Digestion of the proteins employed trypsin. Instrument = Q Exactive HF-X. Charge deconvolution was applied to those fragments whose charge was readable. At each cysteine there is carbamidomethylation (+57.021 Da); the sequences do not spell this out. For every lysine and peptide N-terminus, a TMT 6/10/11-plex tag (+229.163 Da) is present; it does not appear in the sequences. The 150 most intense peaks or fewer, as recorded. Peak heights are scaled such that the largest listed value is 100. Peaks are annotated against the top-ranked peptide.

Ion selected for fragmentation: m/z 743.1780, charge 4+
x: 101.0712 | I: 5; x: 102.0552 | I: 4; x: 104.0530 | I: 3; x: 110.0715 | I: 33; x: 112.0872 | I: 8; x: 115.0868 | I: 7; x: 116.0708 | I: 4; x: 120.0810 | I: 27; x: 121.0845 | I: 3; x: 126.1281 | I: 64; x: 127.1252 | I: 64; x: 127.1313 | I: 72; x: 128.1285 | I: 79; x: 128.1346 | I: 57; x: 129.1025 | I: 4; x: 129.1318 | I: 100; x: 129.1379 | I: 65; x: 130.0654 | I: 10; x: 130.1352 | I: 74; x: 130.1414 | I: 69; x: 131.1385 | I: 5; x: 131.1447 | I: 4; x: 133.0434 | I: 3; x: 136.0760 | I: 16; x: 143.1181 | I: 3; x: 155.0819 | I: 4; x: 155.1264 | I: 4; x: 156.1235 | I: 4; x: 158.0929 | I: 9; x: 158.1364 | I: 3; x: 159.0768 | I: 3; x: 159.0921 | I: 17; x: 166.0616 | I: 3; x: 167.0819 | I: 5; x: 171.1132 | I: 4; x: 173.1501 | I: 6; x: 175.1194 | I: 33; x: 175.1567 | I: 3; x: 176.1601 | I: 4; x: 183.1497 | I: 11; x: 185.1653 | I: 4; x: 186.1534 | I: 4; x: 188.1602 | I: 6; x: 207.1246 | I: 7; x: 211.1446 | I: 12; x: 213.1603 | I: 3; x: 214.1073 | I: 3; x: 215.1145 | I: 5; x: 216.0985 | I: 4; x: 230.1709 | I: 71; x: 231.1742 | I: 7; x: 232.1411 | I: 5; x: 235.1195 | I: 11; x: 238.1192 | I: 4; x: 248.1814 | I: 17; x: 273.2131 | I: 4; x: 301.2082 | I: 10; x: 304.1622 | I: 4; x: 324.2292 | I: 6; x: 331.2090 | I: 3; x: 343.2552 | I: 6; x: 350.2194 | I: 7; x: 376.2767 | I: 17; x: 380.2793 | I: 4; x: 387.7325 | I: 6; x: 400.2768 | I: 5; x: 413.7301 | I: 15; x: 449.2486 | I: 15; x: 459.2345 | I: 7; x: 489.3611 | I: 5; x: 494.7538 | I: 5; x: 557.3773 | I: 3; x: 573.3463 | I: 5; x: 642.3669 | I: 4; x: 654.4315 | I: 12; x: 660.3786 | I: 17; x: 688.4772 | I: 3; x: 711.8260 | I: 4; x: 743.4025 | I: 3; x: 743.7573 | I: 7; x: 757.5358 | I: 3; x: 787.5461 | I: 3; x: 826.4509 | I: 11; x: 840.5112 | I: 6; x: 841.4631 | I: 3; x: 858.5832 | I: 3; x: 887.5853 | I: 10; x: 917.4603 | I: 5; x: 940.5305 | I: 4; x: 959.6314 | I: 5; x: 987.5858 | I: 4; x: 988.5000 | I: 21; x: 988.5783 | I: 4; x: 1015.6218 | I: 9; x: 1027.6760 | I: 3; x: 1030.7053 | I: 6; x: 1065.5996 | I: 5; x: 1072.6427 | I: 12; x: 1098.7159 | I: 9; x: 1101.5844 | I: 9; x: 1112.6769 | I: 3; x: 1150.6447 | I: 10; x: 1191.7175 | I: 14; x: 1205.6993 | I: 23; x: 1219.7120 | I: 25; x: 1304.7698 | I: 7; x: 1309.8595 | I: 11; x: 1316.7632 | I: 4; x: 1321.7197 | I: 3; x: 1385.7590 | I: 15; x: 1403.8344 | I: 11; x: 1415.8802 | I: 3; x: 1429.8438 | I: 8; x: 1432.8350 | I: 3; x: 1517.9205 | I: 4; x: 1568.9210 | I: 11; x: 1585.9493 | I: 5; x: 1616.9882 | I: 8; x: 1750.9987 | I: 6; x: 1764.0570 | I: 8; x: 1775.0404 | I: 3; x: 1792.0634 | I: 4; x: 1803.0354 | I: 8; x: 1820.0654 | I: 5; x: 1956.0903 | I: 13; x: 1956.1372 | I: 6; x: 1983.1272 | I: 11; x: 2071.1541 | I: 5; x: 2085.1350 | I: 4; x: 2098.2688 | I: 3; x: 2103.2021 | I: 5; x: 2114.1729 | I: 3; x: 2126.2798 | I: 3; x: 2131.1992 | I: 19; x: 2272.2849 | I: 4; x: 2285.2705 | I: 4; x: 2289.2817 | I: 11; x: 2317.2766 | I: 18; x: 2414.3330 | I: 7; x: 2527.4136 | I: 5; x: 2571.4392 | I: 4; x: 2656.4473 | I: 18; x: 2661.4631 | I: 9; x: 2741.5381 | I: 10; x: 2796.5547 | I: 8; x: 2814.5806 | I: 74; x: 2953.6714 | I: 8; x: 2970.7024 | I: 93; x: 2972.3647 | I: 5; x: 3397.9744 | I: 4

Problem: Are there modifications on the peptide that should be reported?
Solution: No.

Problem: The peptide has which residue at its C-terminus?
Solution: It is arginine (R).

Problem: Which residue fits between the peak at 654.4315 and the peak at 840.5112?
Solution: The gap equals 186.0797 and corresponds to tryptophan (W), which has a residue mass of 186.0793.

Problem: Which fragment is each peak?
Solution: 175.1194 y1; 232.1411 y2; 331.2090 y3; 557.3773 y5; 654.4315 y6; 840.5112 y7; 987.5858 y8; 1150.6447 y9; 1750.9987 y14; 301.2082 b1; 400.2768 b2; 757.5358 b3; 1015.6218 b5; 1072.6427 b6; 1219.7120 b7; 1316.7632 b8; 1429.8438 b9; 1585.9493 b10; 1820.0654 b12; 1983.1272 b13; 1065.5996 b14++; 158.0929 y1-NH3; 215.1145 y2-NH3; 1568.9210 b10-NH3; 1803.0354 b12-NH3; 273.2131 a1; 1191.7175 a7; 1792.0634 a12; 324.2292 internal-PLL; 102.0552 imm E; 110.0715 imm H; 112.0872 imm R-NH3; 120.0810 imm F; 136.0760 imm Y; 159.0921 imm W; 230.1709 intact tag; 126.1281 reporter ion; 127.1252 reporter ion; 127.1313 reporter ion; 128.1285 reporter ion; 128.1346 reporter ion; 129.1318 reporter ion; 129.1379 reporter ion; 130.1352 reporter ion; 130.1414 reporter ion; 131.1385 reporter ion; 131.1447 reporter ion; 121.0845 imm F iso1; 231.1742 intact tag iso1

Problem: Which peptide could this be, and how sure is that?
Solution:
* AVKEEGFPIRPHYFWPLLVGR, firm

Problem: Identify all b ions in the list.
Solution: b1, b2, b3, b5, b6, b7, b8, b9, b10, b12, b13 and b14.